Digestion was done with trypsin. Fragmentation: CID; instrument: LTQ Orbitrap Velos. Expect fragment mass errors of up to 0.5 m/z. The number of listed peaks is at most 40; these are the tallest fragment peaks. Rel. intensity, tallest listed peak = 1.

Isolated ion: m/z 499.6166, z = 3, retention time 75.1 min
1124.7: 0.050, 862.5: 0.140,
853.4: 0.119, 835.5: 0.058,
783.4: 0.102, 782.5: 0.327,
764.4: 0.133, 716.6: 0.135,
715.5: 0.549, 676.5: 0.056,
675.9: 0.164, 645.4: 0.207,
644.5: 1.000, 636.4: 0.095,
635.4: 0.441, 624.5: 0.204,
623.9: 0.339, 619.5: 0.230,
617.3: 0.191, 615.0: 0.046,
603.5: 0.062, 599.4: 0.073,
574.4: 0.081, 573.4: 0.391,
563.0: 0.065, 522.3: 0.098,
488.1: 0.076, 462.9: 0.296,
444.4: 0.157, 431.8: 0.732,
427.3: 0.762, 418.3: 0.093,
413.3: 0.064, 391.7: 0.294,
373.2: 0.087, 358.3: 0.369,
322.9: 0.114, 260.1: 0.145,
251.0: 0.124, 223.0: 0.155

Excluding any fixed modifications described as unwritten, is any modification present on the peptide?
No, none.

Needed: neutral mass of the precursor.
A neutral mass of 1495.828 Da follows from (m/z − 1.00728) × 3.

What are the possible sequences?
SYSLALFAAEALLK
Confidence: 99%

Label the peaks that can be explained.
260.1 -> y2; 373.2 -> y3; 444.4 -> y4; 573.4 -> y5; 644.5 -> y6; 322.9 -> y6++; 715.5 -> y7; 358.3 -> y7++; 862.5 -> y8; 431.8 -> y8++; 623.9 -> y12++; 251.0 -> b2; 522.3 -> b5; 635.4 -> b6; 782.5 -> b7; 391.7 -> b7++; 853.4 -> b8; 427.3 -> b8++; 462.9 -> b9++; 1124.7 -> b11; 563.0 -> b11++; 619.5 -> b12++; 675.9 -> b13++; 615.0 -> y12-H2O++; 617.3 -> b6-H2O; 764.4 -> b7-H2O; 835.5 -> b8-H2O; 418.3 -> b8-H2O++; 223.0 -> y4++ or a2; 574.4 -> y5 iso1; 636.4 -> b6 iso1; 645.4 -> y6 iso1; 716.6 -> y7 iso1; 783.4 -> b7 iso1

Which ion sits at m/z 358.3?
m/z 358.3 is assigned as y7++, that is, the last 7 residues (AAEALLK), charge 2+.

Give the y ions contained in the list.
y2, y3, y4, y5, y6, y7, y8 and y12.